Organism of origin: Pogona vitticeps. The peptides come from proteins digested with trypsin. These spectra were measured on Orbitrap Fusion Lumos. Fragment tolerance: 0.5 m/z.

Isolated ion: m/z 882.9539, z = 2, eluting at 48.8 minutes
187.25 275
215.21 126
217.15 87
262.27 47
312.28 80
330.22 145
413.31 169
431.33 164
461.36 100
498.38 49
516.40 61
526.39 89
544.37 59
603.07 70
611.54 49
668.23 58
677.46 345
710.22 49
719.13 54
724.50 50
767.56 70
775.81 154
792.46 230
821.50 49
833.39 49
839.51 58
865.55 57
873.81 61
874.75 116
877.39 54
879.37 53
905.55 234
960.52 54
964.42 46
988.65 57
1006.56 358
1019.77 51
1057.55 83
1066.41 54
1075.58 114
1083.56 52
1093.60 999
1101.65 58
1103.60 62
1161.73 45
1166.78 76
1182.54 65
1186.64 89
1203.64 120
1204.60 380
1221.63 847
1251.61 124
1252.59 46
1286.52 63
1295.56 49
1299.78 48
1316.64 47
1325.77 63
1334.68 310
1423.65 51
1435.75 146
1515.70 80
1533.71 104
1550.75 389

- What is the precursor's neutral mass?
  Evaluating 2 × (m/z − 1.00728) gives 1763.893 Da.

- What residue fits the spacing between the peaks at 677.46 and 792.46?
  The spacing comes out at 115.00. That corresponds to aspartate (D), residue mass 115.03.

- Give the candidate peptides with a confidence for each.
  {"TIDTLQSTLDSEAKSR": "99%"}

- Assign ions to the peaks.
  y2 262.27, y4 461.36, y6 677.46, y7 792.46, y8 905.55, y9 1006.56, y10 1093.60, y11 1221.63, y11^2 611.54, y12 1334.68, y13 1435.75, y14 1550.75, y14^2 775.81, b2 215.21, b3 330.22, b4 431.33, b5 544.37, y9-H2O 988.65, y10-H2O 1075.58, y11-H2O 1203.64, y11-NH3 1204.60, y12-H2O 1316.64, y14-NH3 1533.71, b3-H2O 312.28, b4-H2O 413.31, b5-H2O 526.39, b12-H2O 1286.52, a2 187.25, a5 516.40, parent-NH3^2 874.75

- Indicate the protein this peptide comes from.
  Myosin-15 isoform X1 (MYH15, A0ABM5FX89), residues 1593 to 1608.